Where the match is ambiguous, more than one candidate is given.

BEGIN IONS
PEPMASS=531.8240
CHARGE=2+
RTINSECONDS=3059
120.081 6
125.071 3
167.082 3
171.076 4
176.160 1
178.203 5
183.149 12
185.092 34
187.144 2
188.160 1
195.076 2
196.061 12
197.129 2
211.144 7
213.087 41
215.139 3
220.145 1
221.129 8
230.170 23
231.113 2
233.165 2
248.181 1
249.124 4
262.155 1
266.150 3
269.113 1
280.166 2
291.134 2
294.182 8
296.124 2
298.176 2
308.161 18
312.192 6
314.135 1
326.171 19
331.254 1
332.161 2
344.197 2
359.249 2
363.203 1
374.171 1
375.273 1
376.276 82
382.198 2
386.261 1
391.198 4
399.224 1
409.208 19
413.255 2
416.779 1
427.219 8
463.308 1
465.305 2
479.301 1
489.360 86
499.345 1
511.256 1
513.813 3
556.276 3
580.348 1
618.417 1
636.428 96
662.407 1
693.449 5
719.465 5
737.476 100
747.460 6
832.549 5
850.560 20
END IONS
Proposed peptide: DPLTFLK[TMT6plex] - 0.99
Theoretical neutral mass: 1061.6324 Da; Share of listed intensity explained: 88%; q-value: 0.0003; Source protein: Cytochrome P450 7B1 (Cyp7b1, Q60991); Order not shown by the fragments: D1-P2
What each peak is:
mz,ion
120.081,imm. F
183.149,internal PL-CO
185.092,a2
187.144,internal LT-CO
195.076,b2-H2O
197.129,internal LT-H2O
211.144,internal PL
213.087,b2
215.139,internal LT
221.129,internal TF-CO
230.170,intact tag
231.113,internal TF-H2O
249.124,internal TF
294.182,internal PLT-H2O
298.176,a3
308.161,b3-H2O
312.192,internal PLT
326.171,b3
359.249,y1-NH3
376.276,y1
399.224,a4
409.208,b4-H2O
416.779,y5-H2O++
427.219,b4
465.305,y6-H2O++
489.360,y2
556.276,b5-H2O
618.417,y3-H2O
636.428,y3
719.465,y4-H2O
737.476,y4
832.549,y5-H2O
850.560,y5

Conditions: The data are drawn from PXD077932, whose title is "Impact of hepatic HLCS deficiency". Derived from Mus musculus. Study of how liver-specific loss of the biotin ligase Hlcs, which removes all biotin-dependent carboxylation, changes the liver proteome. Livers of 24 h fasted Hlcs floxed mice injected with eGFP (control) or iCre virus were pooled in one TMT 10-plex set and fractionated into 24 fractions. Conditions of this sample: run type: fraction series; material: liver; genotype: Hlcs floxed; time: 24 h fasted; tmt mix: eGFP-injected control and iCre-injected Hlcs liver knockout; fraction: 2. Enzyme used for proteolysis: trypsin. Data were collected with HCD fragmentation on Orbitrap Fusion Lumos.